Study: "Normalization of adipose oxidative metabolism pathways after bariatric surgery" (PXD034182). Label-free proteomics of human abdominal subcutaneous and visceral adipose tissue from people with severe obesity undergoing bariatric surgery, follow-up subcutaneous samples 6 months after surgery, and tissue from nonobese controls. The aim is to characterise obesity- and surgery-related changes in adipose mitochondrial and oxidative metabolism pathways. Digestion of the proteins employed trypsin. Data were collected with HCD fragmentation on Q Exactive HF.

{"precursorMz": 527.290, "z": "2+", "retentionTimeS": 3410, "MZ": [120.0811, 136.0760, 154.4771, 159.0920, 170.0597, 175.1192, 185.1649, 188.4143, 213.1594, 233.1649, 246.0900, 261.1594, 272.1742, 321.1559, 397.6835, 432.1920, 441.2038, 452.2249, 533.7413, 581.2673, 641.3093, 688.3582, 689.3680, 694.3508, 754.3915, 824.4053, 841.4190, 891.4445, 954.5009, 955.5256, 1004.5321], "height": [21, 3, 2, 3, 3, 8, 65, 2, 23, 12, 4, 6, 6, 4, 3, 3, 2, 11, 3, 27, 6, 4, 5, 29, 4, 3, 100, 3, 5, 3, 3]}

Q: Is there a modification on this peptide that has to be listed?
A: No, nothing to report.

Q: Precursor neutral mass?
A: Multiplying (m/z − 1.00728) by 2 gives a neutral mass of 1052.565 Da.

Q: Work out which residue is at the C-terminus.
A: It is arginine (R).

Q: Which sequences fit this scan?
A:
* VIFLENYR 0.99

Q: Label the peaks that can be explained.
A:
immonium F 120.0811
immonium Y 136.0760
y1 175.1192
a2 185.1649
b2 213.1594
internal IF-CO 233.1649
internal IF 261.1594
y2-NH3 321.1559
y3 452.2249
y4 581.2673
y5 694.3508
y6 841.4190
y7 954.5009

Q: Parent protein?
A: Glycogen phosphorylase, brain form (PYGB, P11216), residues 643 to 650; number of other genes with the same peptide: 3.

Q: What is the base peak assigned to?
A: m/z 841.4190, ion y6, the last 6 residues (FLENYR), charge 1+.

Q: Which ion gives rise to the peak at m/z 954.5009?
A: Ion y7 is the peak at m/z 954.5009: the last 7 residues (IFLENYR), charge 1+.